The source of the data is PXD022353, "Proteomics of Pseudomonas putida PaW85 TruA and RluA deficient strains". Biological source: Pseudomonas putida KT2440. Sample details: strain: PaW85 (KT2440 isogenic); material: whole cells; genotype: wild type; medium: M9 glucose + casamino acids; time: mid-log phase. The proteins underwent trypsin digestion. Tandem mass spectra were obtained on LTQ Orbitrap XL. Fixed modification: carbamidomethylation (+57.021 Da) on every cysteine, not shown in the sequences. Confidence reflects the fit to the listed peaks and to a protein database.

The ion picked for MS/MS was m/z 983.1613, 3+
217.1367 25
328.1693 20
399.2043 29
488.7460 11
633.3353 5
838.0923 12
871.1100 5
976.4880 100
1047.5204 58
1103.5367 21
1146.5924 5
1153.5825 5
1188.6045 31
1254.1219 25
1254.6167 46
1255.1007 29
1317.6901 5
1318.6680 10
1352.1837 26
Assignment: LMPVMAVSNSTLQKDDAVAPWFAAAGEK
Match confidence: 0.90
PTMs: none | Error: +0.0 ppm | Matched intensity: 85% | Bonds covered: 7 of 27 | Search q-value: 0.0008 | From protein: DUF945 domain-containing protein (PP_1230, Q88NH9) | Protein positions: 114-141 | Protein's organism: Pseudomonas putida | Neutral mass: 2946.462 Da
Peak identities:
- a(2), 217.14
- internal-MPV, 328.17
- internal-PVMA, 399.20
- y(9)^2, 488.75
- y(9), 976.49
- y(10), 1047.52
- y(21)^2, 1103.54
- y(11), 1146.59
- y(23)^2, 1188.60
- y(24)^2, 1254.12
- y(24)^2+i, 1254.62
- y(26)^2, 1352.18